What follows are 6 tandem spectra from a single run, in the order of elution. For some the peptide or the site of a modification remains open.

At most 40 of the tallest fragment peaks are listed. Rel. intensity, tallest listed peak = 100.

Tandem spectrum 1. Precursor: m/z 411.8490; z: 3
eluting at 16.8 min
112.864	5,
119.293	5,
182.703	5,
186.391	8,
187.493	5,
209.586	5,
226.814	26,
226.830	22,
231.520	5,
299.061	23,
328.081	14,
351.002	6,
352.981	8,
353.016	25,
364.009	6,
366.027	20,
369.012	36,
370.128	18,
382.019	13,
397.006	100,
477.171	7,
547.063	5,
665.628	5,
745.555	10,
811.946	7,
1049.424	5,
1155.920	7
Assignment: unidentified
Observed mass: 1232.525 Da

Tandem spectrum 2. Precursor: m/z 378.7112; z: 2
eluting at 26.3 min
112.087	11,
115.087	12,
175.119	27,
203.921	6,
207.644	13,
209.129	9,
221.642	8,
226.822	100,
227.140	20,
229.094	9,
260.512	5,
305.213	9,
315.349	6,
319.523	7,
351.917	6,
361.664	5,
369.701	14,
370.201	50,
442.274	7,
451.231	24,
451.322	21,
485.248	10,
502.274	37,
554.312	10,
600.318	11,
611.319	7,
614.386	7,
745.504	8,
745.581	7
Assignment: no peptide assigned
Observed mass: 755.408 Da

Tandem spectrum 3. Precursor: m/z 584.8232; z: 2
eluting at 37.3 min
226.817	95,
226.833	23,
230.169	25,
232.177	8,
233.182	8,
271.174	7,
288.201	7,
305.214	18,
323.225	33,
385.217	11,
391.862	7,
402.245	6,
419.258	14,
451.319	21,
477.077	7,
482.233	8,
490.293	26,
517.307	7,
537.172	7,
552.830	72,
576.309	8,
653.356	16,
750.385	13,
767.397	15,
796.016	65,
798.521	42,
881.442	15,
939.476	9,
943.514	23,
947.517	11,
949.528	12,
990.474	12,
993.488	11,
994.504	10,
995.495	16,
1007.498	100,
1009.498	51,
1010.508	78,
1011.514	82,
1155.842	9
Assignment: [TMTpro]-NAYNNLR
Chance of being right: 0.75
Observed mass: 1167.632 Da
Annotation:
226.817	95 ?,
226.833	23 ?,
230.169	25 ?,
232.177	8 ?,
233.182	8 ?,
271.174	7 y2-NH3,
288.201	7 y2,
305.214	18 whole tag,
323.225	33 ?,
385.217	11 y3-NH3,
391.862	7 ?,
402.245	6 y3,
419.258	14 b1,
451.319	21 ?,
477.077	7 ?,
482.233	8 ?,
490.293	26 b2,
517.307	7 ?,
537.172	7 ?,
552.830	72 ?,
576.309	8 prec-NH3++,
653.356	16 b3,
750.385	13 y6,
767.397	15 b4,
796.016	65 ?,
798.521	42 ?,
881.442	15 b5,
939.476	9 ?,
943.514	23 ?,
947.517	11 ?,
949.528	12 ?,
990.474	12 ?,
993.488	11 ?,
994.504	10 ?,
995.495	16 ?,
1007.498	100 ?,
1009.498	51 ?,
1010.508	78 ?,
1011.514	82 ?,
1155.842	9 ?

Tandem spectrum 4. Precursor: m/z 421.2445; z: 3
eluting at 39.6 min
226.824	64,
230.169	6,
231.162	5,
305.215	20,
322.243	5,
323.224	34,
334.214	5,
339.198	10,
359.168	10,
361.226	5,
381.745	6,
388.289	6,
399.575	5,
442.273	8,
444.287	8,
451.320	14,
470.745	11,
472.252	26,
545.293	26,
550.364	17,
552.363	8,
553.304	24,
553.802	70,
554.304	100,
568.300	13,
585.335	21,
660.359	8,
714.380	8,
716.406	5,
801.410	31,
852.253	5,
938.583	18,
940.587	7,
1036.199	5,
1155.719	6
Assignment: not identified
Observed mass: 1260.712 Da

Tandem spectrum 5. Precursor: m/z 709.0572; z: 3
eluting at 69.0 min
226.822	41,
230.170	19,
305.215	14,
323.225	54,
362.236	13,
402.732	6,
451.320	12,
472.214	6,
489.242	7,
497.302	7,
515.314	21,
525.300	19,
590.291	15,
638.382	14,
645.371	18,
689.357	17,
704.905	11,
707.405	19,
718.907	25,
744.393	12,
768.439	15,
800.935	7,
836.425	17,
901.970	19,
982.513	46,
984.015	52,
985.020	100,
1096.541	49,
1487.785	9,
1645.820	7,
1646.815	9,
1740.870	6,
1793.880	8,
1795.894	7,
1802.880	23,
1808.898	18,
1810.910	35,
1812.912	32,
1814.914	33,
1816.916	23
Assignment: none found
Observed mass: 2124.150 Da

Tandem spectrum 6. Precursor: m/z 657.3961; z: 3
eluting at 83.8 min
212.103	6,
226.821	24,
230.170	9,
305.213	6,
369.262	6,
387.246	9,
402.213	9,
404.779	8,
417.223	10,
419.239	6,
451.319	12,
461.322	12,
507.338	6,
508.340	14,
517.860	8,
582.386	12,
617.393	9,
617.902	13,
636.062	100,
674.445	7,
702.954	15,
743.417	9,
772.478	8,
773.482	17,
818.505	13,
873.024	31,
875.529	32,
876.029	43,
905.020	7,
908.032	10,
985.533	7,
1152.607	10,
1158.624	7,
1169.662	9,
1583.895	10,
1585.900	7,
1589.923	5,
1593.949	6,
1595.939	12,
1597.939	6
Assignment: no confident match
Observed mass: 1969.166 Da

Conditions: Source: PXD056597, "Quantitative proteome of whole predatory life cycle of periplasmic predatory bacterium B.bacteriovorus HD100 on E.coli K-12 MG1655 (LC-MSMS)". Source species: Bdellovibrio bacteriovorus HD100. The sample: strain: HD100 and K-12 MG1655; material: cell pellet; genotype: wild type; medium: Ca/HEPES buffer. enzyme=trypsin. The mass spectrometer used for acquisition was Orbitrap Fusion Lumos.